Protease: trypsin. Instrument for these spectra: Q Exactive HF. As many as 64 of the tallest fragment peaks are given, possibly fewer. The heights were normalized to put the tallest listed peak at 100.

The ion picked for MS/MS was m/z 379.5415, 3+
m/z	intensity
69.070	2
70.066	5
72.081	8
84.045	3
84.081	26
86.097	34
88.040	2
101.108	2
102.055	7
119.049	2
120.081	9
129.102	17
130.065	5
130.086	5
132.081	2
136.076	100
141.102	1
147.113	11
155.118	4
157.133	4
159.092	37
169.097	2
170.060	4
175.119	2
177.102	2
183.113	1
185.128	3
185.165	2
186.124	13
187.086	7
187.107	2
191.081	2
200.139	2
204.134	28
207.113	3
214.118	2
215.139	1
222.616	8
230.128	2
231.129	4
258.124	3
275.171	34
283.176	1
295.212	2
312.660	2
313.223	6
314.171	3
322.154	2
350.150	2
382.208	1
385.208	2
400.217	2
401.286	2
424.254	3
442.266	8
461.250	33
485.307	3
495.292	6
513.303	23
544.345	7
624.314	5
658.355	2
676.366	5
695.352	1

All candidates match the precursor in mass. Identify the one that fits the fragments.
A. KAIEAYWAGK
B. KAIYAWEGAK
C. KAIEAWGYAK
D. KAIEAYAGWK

Answer: A, KAIEAYWAGK.

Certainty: very high, 99%
Interpreted peaks: y1 at 147.113 | y2 at 204.134 | y3 at 275.171 | y4 at 461.250 | y4++ at 231.129 | y5 at 624.314 | y5++ at 312.660 | y6 at 695.352 | b2 at 200.139 | b3 at 313.223 | b4 at 442.266 | b5 at 513.303 | b6 at 676.366 | y1-H2O at 129.102 | y1-NH3 at 130.086 | y2-H2O at 186.124 | y2-NH3 at 187.107 | y4-NH3++ at 222.616 | b2-NH3 at 183.113 | b3-H2O at 295.212 | b4-H2O at 424.254 | b5-H2O at 495.292 | b6-H2O at 658.355 | a1 at 101.108 | a5 at 485.307 | internal AI-CO at 157.133 | internal AI at 185.128 | internal WA-CO at 230.128 | internal WA at 258.124 | internal AIE at 314.171 | internal YW-CO at 322.154 | internal YW at 350.150 | internal AIEA at 385.208 | immonium E-H2O at 84.045 | immonium K-NH3 at 84.081 | immonium L/I at 86.097 | immonium E at 102.055 | immonium Y at 136.076 | immonium W at 159.092